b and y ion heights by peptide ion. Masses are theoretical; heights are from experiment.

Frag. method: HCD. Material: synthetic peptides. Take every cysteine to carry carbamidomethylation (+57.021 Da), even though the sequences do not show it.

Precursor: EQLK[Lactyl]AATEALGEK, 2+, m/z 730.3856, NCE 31
```
258.1085(1.000) <b2>,
818.4254(0.913) <y8>,
889.4625(0.803) <y9>,
147.1128(0.609) <y1>,
276.1554(0.302) <y2>,
1089.5786(0.302) <y10>,
371.1925(0.300) <b3>,
333.1768(0.296) <y3>,
446.2609(0.274) <y4>,
747.3883(0.260) <y7>,
1202.6627(0.218) <y11>,
517.2980(0.200) <y5>,
571.3086(0.178) <b4>,
472.2402(0.078) <b8^2>,
646.3406(0.071) <y6>,
601.8350(0.069) <y11^2>,
1014.5102(0.054) <b9>,
642.3457(0.050) <b5>,
943.4731(0.043) <b8>
```

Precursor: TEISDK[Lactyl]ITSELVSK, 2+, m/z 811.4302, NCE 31
```
231.0975(1.000) <b2>,
763.4196(0.322) <y7>,
1278.6787(0.314) <y11>,
234.1448(0.246) <y2>,
876.5037(0.210) <y8>,
344.1816(0.162) <b3>,
431.2137(0.145) <b4>,
1191.6467(0.143) <y10>,
662.3719(0.115) <y6>,
446.2973(0.112) <y4>,
1391.7628(0.103) <y12>,
333.2133(0.080) <y3>,
1076.6198(0.079) <y9>,
147.1128(0.073) <y1>,
960.4884(0.067) <b8>,
538.8135(0.058) <y9^2>,
746.3567(0.049) <b6>,
575.3399(0.046) <y5>,
546.2406(0.031) <b5>,
859.4407(0.031) <b7>,
480.7478(0.021) <b8^2>,
596.3270(0.018) <y10^2>,
645.3272(0.018) <b11^2>,
696.3850(0.017) <y12^2>,
382.2134(0.009) <y7^2>,
639.8430(0.004) <y11^2>,
1289.6471(0.004) <b11>,
738.3774(0.002) <b13^2>,
524.2639(0.001) <b9^2>
```

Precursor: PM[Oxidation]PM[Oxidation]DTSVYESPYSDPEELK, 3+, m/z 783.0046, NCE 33
```
615.3348(1.000) <y5>,
1077.5099(0.782) <y9>,
817.3938(0.408) <y7>,
980.4571(0.374) <y8>,
539.2586(0.371) <y9^2>,
1164.5419(0.233) <y10>,
260.1969(0.147) <y2>,
730.3618(0.140) <y6>,
147.1128(0.120) <y1>,
245.0954(0.094) <b2>,
1293.5845(0.070) <y11>,
705.2582(0.054) <b6>,
1456.6478(0.050) <y12>,
582.7746(0.047) <y10^2>,
389.2395(0.037) <y3>,
792.2903(0.027) <b7>
```

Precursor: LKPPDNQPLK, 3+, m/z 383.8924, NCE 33
```
357.2496(1.000) <y3>,
147.1128(0.927) <y1>,
811.4308(0.688) <y7>,
454.7455(0.473) <y8^2>,
260.1969(0.431) <y2>,
242.1863(0.227) <b2>,
908.4836(0.224) <y8>,
406.2191(0.182) <y7^2>,
599.3511(0.174) <y5>,
714.3781(0.130) <y6>,
339.2391(0.107) <b3>,
179.1284(0.084) <y3^2>,
551.3188(0.079) <b5>,
793.4203(0.071) <b7>,
518.7929(0.065) <y9^2>,
445.7402(0.044) <b8^2>,
890.4730(0.030) <b8>,
333.1845(0.028) <b6^2>,
485.3082(0.024) <y4>,
276.1630(0.022) <b5^2>,
397.2138(0.019) <b7^2>
```

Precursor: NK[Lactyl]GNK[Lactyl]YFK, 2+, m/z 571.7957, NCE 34
```
828.4250(1.000) <y6>,
315.1663(0.329) <b2>,
372.1878(0.328) <b3>,
147.1128(0.316) <y1>,
294.1812(0.241) <y2>,
457.2445(0.224) <y3>,
771.4036(0.124) <y5>,
514.7742(0.104) <y7^2>,
657.3607(0.103) <y4>,
686.3468(0.056) <b5>,
1028.5411(0.056) <y7>,
486.2307(0.028) <b4>,
329.1840(0.023) <y4^2>
```

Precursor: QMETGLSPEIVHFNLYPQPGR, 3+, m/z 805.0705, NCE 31
```
554.3045(1.000) <y5>,
833.9387(0.702) <y14^2>,
877.4547(0.616) <y15^2>,
1091.5632(0.530) <y9>,
1228.6222(0.487) <y10>,
329.1932(0.465) <y3>,
260.1064(0.427) <b2>,
717.3679(0.410) <y6>,
962.5074(0.400) <y17^2>,
944.4948(0.369) <y8>,
175.1190(0.291) <y1>,
1013.0312(0.277) <y18^2>,
1327.6906(0.250) <y11>,
614.8147(0.215) <y10^2>,
1077.5526(0.214) <y19^2>,
389.1489(0.204) <b3>,
720.8909(0.125) <y12^2>,
830.4519(0.104) <y7>,
933.9967(0.084) <y16^2>,
664.3489(0.068) <y11^2>,
1143.0728(0.052) <y20^2>,
277.6559(0.049) <y5^2>,
660.3021(0.048) <b6>,
1666.8700(0.042) <y14>,
785.4122(0.032) <y13^2>,
457.2518(0.031) <y4>,
1086.5135(0.031) <b10>,
1569.8173(0.022) <y13>,
232.1404(0.014) <y2>,
490.1966(0.013) <b4>,
1440.7747(0.012) <y12>
```

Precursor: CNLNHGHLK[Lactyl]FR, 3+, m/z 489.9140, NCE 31
```
635.3875(1.000) <y4>,
483.7670(0.772) <y7^2>,
522.3035(0.771) <y3>,
175.1190(0.734) <y1>,
597.3306(0.734) <y9^2>,
654.3520(0.551) <y10^2>,
322.1874(0.486) <y2>,
540.7885(0.422) <y8^2>,
772.4464(0.373) <y5>,
829.4679(0.297) <y6>,
318.1974(0.200) <y4^2>,
415.2376(0.129) <y6^2>,
966.5268(0.125) <y7>,
573.7773(0.047) <b9^2>,
1080.5697(0.036) <y8>,
386.7269(0.023) <y5^2>,
502.2079(0.011) <b4>
```

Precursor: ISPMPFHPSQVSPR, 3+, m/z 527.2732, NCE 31
```
576.3015(1.000) <y10^2>,
770.4155(0.708) <y7>,
454.2408(0.527) <y8^2>,
175.1190(0.418) <y1>,
690.3481(0.217) <y12^2>,
385.7114(0.216) <y7^2>,
641.8217(0.166) <y11^2>,
586.3307(0.131) <y5>,
673.3628(0.125) <y6>,
907.4744(0.090) <y8>,
733.8641(0.086) <y13^2>,
272.1717(0.070) <y2>,
526.2694(0.059) <b5>,
1151.5956(0.050) <y10>,
359.2037(0.044) <y3>,
405.7020(0.042) <b7^2>,
298.1761(0.033) <b3>,
458.2722(0.032) <y4>,
810.3967(0.028) <b7>,
611.3079(0.020) <b11^2>,
1282.6361(0.010) <y11>,
337.1850(0.003) <y6^2>
```

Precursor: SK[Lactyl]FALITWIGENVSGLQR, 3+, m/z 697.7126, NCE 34
```
959.4905(1.000) <y9>,
560.3151(0.495) <y5>,
773.4265(0.215) <y7>,
1072.5746(0.203) <y10>,
473.2831(0.173) <y4>,
288.1554(0.150) <b2>,
619.3450(0.149) <b5>,
659.3835(0.131) <y6>,
506.2609(0.128) <b4>,
902.4690(0.125) <y8>,
435.2238(0.118) <b3>,
833.4767(0.098) <b7>,
175.1190(0.087) <y1>,
732.4291(0.067) <b6>,
303.1775(0.050) <y2>,
1258.6538(0.039) <y11>,
1002.5493(0.028) <y17^2>,
1019.5560(0.028) <b8>,
1359.7015(0.024) <y12>,
416.2616(0.020) <y3>,
536.7909(0.008) <y10^2>,
1472.7856(0.006) <y13>,
417.2420(0.006) <b7^2>,
566.8237(0.004) <b9^2>,
1132.6401(0.004) <b9>,
310.1761(0.003) <b5^2>
```

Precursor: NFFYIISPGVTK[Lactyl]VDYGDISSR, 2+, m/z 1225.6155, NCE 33
```
409.1870(1.000) <b3>,
1565.7805(0.755) <y14>,
1652.8126(0.534) <y15>,
797.3788(0.490) <y7>,
262.1186(0.427) <b2>,
462.2671(0.333) <y4>,
572.2504(0.317) <b4>,
1765.8967(0.230) <y16>,
175.1190(0.156) <y1>,
912.4058(0.140) <y8>,
1312.6379(0.130) <y11>,
1468.7278(0.125) <y13>,
685.3344(0.108) <b5>,
1878.9807(0.101) <y17>,
1011.4742(0.090) <y9>,
1211.5902(0.088) <y10>,
634.3155(0.068) <y6>,
577.2940(0.047) <y5>,
349.1830(0.044) <y3>
```

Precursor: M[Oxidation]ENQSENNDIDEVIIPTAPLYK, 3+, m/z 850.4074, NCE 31
```
789.4505(1.000) <y7>,
520.3130(0.463) <y4>,
902.5346(0.330) <y8>,
395.2289(0.226) <y7^2>,
1015.6187(0.202) <y9>,
1078.3741(0.149) <b9>,
1435.5278(0.148) <b12>,
310.1761(0.127) <y2>,
147.1128(0.105) <y1>,
519.1868(0.103) <b4>,
277.0853(0.096) <b2>,
1358.7566(0.090) <y12>,
591.3501(0.076) <y5>,
963.3472(0.061) <b8>,
606.2188(0.051) <b5>,
692.3978(0.050) <y6>,
1306.4852(0.049) <b11>,
735.2614(0.046) <b6>,
1191.4583(0.040) <b10>,
849.3043(0.035) <b7>,
1114.6870(0.033) <y10>,
391.1282(0.027) <b3>,
793.9374(0.023) <y14^2>,
1243.7296(0.021) <y11>,
1201.5897(0.006) <y21^2>,
508.3130(0.004) <y9^2>,
1534.5962(0.004) <b13>
```